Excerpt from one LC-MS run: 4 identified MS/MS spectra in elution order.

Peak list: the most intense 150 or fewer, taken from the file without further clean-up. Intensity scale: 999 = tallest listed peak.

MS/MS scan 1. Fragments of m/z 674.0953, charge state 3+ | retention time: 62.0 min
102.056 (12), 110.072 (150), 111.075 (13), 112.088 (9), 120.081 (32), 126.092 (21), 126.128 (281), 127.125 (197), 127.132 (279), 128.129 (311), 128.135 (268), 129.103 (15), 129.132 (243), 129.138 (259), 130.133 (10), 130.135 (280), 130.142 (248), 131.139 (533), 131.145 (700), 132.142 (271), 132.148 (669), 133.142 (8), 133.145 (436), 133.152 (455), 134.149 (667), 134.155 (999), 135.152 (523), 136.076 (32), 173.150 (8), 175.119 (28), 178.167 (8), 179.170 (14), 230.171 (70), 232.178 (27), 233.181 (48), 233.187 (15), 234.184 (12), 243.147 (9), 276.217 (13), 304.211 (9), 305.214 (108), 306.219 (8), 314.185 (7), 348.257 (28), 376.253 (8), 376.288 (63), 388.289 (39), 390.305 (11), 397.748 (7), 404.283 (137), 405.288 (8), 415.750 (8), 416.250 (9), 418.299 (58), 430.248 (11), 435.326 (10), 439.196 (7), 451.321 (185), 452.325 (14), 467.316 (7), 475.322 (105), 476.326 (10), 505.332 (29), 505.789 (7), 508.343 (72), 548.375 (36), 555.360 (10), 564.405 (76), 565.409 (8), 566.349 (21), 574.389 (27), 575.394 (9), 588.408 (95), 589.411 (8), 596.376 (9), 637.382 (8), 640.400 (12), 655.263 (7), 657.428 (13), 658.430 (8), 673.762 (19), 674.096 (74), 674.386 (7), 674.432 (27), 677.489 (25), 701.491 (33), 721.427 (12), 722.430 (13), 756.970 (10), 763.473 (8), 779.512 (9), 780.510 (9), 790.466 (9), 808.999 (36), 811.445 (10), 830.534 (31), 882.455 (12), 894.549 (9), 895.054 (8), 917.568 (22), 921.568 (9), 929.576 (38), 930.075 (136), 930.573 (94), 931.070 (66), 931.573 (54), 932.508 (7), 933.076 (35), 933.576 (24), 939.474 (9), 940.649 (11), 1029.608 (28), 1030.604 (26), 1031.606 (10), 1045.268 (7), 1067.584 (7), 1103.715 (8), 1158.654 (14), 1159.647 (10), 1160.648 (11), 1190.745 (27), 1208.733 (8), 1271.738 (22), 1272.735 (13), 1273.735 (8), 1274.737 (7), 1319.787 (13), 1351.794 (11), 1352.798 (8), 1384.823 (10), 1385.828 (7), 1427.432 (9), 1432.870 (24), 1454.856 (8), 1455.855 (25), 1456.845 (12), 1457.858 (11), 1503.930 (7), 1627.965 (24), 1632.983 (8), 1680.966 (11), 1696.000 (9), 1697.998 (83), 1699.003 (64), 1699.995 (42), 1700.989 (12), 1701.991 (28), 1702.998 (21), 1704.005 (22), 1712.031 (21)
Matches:
1) [TMTpro]-VAIIESYK[TMTpro]GK[TMTpro]: 99%
PTMs: a TMTpro tag on the N-terminus, a TMTpro tag on K8 and a TMTpro tag on K10
Elemental formula: C75[13C]21H161N15[15N]6O24
Backbone bonds with an ion: 9 of 9
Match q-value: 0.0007
Protein match: Platelet glycoprotein 4 (Cd36, Q08857)
What each peak is:
- 451.321: y1
- 508.343: y2
- 940.649: y3
- 1103.715: y4
- 1190.745: y5
- 1319.787: y6
- 1432.870: y7
- 808.999: y9++
- 404.283: b1
- 475.322: b2
- 588.408: b3
- 701.491: b4
- 830.534: b5
- 917.568: b6
- 756.970: b8++
- 376.288: a1
- 674.096: prec+++
- 102.056: Imm-E
- 136.076: Imm-Y
- 305.214: whole tag
- 126.128: reporter ion
- 127.125: reporter ion
- 127.132: reporter ion
- 128.129: reporter ion
- 128.135: reporter ion
- 129.132: reporter ion
- 129.138: reporter ion
- 130.133: reporter ion
- 130.135: reporter ion
- 130.142: reporter ion
- 131.139: reporter ion
- 131.145: reporter ion
- 132.142: reporter ion
- 132.148: reporter ion
- 133.142: reporter ion
- 133.145: reporter ion
- 133.152: reporter ion
- 134.149: reporter ion
- 134.155: reporter ion
- 135.152: reporter ion
- 306.219: whole tag M+1
- 405.288: b1 M+1
- 452.325: y1 M+1
- 476.326: b2 M+1
- 589.411: b3 M+1
- 674.432: prec+++ M+1

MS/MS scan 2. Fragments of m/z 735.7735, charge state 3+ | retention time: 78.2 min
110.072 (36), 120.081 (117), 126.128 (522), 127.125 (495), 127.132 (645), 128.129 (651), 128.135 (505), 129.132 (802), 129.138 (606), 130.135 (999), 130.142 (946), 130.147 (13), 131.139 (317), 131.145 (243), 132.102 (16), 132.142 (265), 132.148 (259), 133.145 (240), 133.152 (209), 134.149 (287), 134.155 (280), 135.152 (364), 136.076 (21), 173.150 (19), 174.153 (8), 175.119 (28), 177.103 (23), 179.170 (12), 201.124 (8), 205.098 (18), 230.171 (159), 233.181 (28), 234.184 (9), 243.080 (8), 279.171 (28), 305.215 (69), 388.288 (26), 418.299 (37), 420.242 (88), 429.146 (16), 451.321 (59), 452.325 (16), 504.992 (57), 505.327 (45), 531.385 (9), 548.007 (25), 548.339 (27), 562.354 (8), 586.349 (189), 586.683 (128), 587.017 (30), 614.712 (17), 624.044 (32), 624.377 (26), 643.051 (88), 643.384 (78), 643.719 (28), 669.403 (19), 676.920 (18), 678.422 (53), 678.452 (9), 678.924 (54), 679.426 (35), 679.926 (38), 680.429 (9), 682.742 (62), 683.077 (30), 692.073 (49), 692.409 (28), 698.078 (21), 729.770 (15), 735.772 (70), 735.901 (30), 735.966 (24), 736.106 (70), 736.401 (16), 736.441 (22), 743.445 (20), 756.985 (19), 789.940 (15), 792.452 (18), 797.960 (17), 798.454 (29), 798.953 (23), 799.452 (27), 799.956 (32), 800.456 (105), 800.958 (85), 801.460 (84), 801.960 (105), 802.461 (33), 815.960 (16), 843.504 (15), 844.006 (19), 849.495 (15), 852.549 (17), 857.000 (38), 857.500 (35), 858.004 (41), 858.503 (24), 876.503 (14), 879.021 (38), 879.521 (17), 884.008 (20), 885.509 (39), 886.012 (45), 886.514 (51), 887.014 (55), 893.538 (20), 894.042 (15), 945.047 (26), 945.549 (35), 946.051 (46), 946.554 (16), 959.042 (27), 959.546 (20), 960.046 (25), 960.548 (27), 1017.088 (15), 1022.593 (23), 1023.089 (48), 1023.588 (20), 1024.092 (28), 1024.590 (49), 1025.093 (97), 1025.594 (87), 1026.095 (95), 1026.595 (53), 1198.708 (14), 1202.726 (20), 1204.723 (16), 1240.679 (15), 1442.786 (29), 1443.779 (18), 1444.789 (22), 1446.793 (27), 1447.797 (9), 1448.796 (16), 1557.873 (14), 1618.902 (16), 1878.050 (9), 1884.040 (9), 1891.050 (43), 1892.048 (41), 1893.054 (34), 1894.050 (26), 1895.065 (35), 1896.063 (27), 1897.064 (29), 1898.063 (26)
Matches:
1) [TMTpro]-DK[TMTpro]LK[TMTpro]DEDLGFL: 90%
PTMs: a TMTpro tag on the N-terminus, a TMTpro tag on K2 and a TMTpro tag on K4
Elemental formula: C82[13C]21H168N16[15N]6O29
Backbone bonds with an ion: 6 of 10
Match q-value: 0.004
What each peak is:
- 279.171: y2
- 1240.679: y8
- 893.538: y10++
- 420.242: b1
- 852.549: b2
- 756.985: b5++
- 879.021: b7++
- 729.770: prec-H2O+++
- 735.772: prec+++
- 120.081: Imm-F
- 305.215: whole tag
- 126.128: reporter ion
- 127.125: reporter ion
- 127.132: reporter ion
- 128.129: reporter ion
- 128.135: reporter ion
- 129.132: reporter ion
- 129.138: reporter ion
- 130.135: reporter ion
- 130.142: reporter ion
- 130.147: reporter ion
- 131.139: reporter ion
- 131.145: reporter ion
- 132.142: reporter ion
- 132.148: reporter ion
- 133.145: reporter ion
- 133.152: reporter ion
- 134.149: reporter ion
- 134.155: reporter ion
- 135.152: reporter ion
- 736.106: prec+++ M+1
- 736.441: prec+++ M+2
- 879.521: b7++ M+1
- 894.042: y10++ M+1

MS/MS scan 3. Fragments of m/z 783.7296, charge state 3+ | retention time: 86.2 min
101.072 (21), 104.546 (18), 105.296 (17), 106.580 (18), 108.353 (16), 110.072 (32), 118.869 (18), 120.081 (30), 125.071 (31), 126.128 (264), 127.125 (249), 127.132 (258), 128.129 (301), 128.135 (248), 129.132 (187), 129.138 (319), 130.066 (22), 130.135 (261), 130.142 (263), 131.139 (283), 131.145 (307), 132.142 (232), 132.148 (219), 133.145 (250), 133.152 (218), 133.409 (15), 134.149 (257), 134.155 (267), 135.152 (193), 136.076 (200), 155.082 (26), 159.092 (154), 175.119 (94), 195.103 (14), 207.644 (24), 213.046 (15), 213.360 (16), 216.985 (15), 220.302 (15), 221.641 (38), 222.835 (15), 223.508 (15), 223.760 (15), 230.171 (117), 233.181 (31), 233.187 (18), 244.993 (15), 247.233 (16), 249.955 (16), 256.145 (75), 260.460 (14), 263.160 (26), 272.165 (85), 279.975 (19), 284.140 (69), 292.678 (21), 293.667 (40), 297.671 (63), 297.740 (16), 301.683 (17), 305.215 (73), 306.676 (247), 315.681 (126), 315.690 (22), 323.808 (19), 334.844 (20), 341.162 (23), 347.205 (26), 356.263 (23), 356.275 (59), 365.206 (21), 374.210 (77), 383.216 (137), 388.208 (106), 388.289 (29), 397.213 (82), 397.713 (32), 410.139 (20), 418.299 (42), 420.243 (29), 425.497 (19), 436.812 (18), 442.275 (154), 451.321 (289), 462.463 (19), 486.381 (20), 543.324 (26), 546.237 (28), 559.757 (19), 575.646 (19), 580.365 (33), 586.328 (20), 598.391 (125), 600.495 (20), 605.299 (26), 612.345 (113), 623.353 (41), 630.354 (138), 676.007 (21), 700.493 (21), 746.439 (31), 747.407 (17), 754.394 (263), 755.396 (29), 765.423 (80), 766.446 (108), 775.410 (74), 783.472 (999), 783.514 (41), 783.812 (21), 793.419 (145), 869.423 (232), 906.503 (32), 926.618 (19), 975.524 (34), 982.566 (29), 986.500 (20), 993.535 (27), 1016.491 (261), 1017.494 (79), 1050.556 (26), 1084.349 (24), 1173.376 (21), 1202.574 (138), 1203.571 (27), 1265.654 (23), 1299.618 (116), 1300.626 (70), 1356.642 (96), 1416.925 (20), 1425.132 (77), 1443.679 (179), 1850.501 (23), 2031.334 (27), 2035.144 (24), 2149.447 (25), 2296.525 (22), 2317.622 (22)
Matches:
1) [TMTpro]-HTSYISGPWFDMYLTAR: 99%
PTMs: a TMTpro tag on the N-terminus
Elemental formula: C103[13C]7H158N24[15N]2O29S
Backbone bonds with an ion: 14 of 16
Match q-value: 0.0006
Protein match: Carnitine O-palmitoyltransferase 2, mitochondrial (Cpt2, P52825)
What each peak is:
- 175.119: y1
- 347.205: y3
- 623.353: y5
- 754.394: y6
- 869.423: y7
- 1016.491: y8
- 1202.574: y9
- 1299.618: y10
- 1356.642: y11
- 1443.679: y12
- 442.275: b1
- 221.641: b1++
- 543.324: b2
- 272.165: b2++
- 630.354: b3
- 315.681: b3++
- 793.419: b4
- 397.213: b4++
- 906.503: b5
- 993.535: b6
- 1050.556: b7
- 263.160: b2-H2O++
- 612.345: b3-H2O
- 306.676: b3-H2O++
- 775.410: b4-H2O
- 388.208: b4-H2O++
- 975.524: b6-H2O
- 765.423: a4
- 155.082: int. GP
- 256.145: int. PW-CO
- 284.140: int. PW
- 341.162: int. GPW
- 410.139: int. DMY
- 546.237: int. PWFD
- 110.072: Imm-H
- 120.081: Imm-F
- 136.076: Imm-Y
- 159.092: Imm-W
- 305.215: whole tag
- 126.128: reporter ion
- 127.125: reporter ion
- 127.132: reporter ion
- 128.129: reporter ion
- 128.135: reporter ion
- 129.132: reporter ion
- 129.138: reporter ion
- 130.135: reporter ion
- 130.142: reporter ion
- 131.139: reporter ion
- 131.145: reporter ion
- 132.142: reporter ion
- 132.148: reporter ion
- 133.145: reporter ion
- 133.152: reporter ion
- 134.149: reporter ion
- 134.155: reporter ion
- 135.152: reporter ion
- 397.713: b4++ M+1
- 755.396: y6 M+1
- 1017.494: y8 M+1
- 1203.571: y9 M+1
- 1300.626: y10 M+1

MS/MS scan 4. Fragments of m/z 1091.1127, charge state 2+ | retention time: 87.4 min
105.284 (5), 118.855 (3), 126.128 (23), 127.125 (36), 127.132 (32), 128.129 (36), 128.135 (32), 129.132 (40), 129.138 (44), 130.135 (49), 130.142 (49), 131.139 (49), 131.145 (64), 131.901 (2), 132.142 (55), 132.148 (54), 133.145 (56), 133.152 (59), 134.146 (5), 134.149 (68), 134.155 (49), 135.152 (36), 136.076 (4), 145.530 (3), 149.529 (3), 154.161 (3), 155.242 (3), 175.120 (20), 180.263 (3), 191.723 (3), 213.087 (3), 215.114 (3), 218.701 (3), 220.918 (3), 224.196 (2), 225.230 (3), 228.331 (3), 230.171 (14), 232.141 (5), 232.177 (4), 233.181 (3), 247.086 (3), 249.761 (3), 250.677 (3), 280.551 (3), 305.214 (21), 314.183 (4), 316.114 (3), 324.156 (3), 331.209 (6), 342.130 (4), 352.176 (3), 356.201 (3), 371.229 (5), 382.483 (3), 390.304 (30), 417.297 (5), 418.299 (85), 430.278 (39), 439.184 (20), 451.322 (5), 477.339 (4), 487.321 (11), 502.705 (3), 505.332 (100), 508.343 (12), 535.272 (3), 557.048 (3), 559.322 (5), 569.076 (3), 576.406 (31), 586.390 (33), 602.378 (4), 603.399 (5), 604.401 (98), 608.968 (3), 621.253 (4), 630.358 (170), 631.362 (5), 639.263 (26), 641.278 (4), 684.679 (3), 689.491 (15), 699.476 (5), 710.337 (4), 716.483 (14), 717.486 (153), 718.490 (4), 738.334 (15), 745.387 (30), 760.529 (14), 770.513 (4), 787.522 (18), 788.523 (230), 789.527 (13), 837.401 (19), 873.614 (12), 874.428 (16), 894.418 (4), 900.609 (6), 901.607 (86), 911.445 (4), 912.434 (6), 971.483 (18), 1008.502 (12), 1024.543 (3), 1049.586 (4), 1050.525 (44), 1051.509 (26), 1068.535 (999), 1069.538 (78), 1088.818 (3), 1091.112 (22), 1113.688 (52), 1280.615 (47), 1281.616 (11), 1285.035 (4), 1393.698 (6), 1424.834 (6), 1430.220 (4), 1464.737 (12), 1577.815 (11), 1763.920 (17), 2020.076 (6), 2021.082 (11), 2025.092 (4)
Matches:
1) [TMTpro]-LSVLALPDPPEDAEVVGR: 99%
PTMs: a TMTpro tag on the N-terminus
Elemental formula: C91[13C]7H162N22[15N]2O31
Backbone bonds with an ion: 16 of 17
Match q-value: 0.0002
Protein match: Obscurin (Obscn, A2AAJ9)
What each peak is:
- 175.120: y1
- 232.141: y2
- 331.209: y3
- 430.278: y4
- 559.322: y5
- 630.358: y6
- 745.387: y7
- 874.428: y8
- 971.483: y9
- 1068.535: y10
- 1280.615: y12
- 1393.698: y13
- 1464.737: y14
- 1577.815: y15
- 1763.920: y17
- 418.299: b1
- 505.332: b2
- 604.401: b3
- 717.486: b4
- 788.523: b5
- 901.607: b6
- 1113.688: b8
- 215.114: y2-NH3
- 314.183: y3-NH3
- 1050.525: y10-H2O
- 1051.509: y10-NH3
- 487.321: b2-H2O
- 586.390: b3-H2O
- 699.476: b4-H2O
- 770.513: b5-H2O
- 390.304: a1
- 477.339: a2
- 576.406: a3
- 689.491: a4
- 760.529: a5
- 873.614: a6
- 1091.112: prec++
- 213.087: int. PD
- 316.114: int. EDA
- 324.156: int. PPE
- 342.130: int. PED
- 371.229: int. SVLA
- 439.184: int. DPPE
- 639.263: int. PPEDAE
- 641.278: int. PEDAEV
- 305.214: whole tag
- 126.128: reporter ion
- 127.125: reporter ion
- 127.132: reporter ion
- 128.129: reporter ion
- 128.135: reporter ion
- 129.132: reporter ion
- 129.138: reporter ion
- 130.135: reporter ion
- 130.142: reporter ion
- 131.139: reporter ion
- 131.145: reporter ion
- 132.142: reporter ion
- 132.148: reporter ion
- 133.145: reporter ion
- 133.152: reporter ion
- 134.146: reporter ion
- 134.149: reporter ion
- 134.155: reporter ion
- 135.152: reporter ion
- 631.362: y6 M+1
- 718.490: b4 M+1
- 789.527: b5 M+1
- 1069.538: y10 M+1
- 1281.616: y12 M+1

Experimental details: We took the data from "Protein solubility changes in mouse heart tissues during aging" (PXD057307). The material is from Mus musculus. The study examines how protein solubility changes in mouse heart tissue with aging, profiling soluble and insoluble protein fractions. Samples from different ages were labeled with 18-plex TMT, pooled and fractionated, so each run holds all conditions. Conditions of this sample: material: heart tissue; fraction: 40. The digestion used trypsin. MS instrument: Q Exactive HF | fragmentation: HCD.